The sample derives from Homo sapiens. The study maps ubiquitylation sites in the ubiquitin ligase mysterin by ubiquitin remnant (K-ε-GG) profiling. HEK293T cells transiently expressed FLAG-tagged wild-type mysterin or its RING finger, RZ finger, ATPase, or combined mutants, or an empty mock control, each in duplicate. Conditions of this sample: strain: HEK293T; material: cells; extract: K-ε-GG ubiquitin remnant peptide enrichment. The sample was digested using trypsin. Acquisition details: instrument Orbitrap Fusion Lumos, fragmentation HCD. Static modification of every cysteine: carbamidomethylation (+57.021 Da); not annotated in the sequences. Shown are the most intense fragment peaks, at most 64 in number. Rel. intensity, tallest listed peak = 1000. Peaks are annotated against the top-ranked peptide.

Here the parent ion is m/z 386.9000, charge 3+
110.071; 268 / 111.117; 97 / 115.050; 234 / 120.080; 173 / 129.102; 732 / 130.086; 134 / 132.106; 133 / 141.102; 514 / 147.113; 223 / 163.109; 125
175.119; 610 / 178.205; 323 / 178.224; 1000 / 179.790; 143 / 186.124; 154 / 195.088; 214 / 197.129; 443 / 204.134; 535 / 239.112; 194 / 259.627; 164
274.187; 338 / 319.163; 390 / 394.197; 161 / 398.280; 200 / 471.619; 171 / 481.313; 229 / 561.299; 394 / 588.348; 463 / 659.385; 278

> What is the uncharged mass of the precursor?
1157.678 Da, i.e. (m/z − 1.00728) × 3.

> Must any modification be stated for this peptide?
Yes; a diglycine remnant of ubiquitin on K7.

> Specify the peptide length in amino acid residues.
The peptide is 10 residues long.

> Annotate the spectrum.
ion	m/z
y1+ +K	147.11
y2+ +G	204.13
y3+ +D	319.16
y4+ +K(+114.04)	561.30
b2+ +KG	186.12
b4+ +VI	398.28
y1-H2O+	129.10
y1-NH3+	130.09
b5-H2O+	481.31

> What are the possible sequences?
{"KGVITVK(+114.04)DGK": 0.99}

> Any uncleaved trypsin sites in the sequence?
The sequence shows 1: after K1.

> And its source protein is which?
60 kDa heat shock protein, mitochondrial (HSPD1, P10809), residues 196 to 205.

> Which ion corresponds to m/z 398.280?
The signal at m/z 398.280 is annotated b4+: the first 4 residues (KGVI), charge 1+.